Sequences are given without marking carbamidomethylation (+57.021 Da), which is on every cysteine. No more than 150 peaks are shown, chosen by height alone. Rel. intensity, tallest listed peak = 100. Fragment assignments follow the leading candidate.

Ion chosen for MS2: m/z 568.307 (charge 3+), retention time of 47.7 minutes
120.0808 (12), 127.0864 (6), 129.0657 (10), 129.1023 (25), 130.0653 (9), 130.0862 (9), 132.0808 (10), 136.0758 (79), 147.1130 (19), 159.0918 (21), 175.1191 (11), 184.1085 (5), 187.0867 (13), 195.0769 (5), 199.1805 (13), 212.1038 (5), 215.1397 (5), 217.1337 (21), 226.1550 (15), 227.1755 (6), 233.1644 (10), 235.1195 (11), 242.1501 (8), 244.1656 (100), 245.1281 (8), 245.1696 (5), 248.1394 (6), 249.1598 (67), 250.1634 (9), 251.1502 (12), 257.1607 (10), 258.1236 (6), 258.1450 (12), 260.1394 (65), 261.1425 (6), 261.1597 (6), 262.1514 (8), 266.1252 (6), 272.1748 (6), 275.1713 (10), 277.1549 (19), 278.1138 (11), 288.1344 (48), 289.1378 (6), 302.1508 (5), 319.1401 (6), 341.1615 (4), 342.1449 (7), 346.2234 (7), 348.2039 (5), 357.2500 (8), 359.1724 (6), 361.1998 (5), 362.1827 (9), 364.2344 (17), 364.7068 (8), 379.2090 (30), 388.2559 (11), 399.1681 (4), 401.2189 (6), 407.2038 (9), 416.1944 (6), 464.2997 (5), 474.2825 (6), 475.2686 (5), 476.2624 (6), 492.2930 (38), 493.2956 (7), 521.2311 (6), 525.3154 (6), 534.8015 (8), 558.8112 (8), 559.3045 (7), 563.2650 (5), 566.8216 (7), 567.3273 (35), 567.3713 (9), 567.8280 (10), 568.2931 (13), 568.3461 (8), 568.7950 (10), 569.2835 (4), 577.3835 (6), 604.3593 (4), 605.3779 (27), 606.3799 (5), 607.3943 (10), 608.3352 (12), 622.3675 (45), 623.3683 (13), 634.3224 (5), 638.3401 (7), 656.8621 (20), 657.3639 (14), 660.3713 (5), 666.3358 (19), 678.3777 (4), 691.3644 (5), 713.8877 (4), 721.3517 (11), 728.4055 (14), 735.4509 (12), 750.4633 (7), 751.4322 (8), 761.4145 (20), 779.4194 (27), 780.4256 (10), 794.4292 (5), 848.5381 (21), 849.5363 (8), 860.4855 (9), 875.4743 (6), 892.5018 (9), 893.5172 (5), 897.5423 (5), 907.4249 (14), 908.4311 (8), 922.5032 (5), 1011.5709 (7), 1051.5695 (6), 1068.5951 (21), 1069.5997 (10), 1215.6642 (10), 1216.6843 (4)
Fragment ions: 147.1130 (y1), 275.1713 (y2), 388.2559 (y3), 525.3154 (y4), 622.3675 (y5), 750.4633 (y6), 1011.5709 (y8), 1068.5951 (y9), 534.8015 (y9^2), 1215.6642 (y10), 608.3352 (y10^2), 656.8621 (y11^2), 713.8877 (y12^2), 277.1549 (b2), 129.1023 (y1-18), 130.0862 (y1-17), 257.1607 (y2-18), 258.1450 (y2-17), 1051.5695 (y9-17), 249.1598 (a2), 302.1508 (int(PFG)), 319.1401 (int(FGN)), 348.2039 (int(PHL)), 359.1724 (int(NPF)), 379.2090 (int(HLQ)), 416.1944 (int(NPFG)), 476.2624 (int(PHLQ)), 563.2650 (int(PFGNF)), 120.0808 (imm. F), 136.0758 (imm. Y), 250.1634 (a2 13C), 623.3683 (y5 13C), 657.3639 (y11^2 13C), 1069.5997 (y9 13C)
Leading candidate: LYNPFGNFKPHLQK
Match probability: 0.99
Chemical formula: C82H119N21O19
Theoretical neutral mass: 1701.8991 Da
Matched intensity: 34%
Cleavages seen: 11 of 13
Protein match: Tumor necrosis factor alpha-induced protein 8 (TNFAIP8, O95379)
Residues: 171-184
Species: Homo sapiens
Residues the ladder does not order: L1-Y2, N7-F8

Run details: The biological material was derived from Homo sapiens. The sample: clinical group: histologically normal; time: adult; material: monocytes; extract: basic reversed-phase peptide fractionation; method: basic reversed-phase fractionation, LTQ Orbitrap Elite; fraction: 06. Fragment ions were generated by HCD.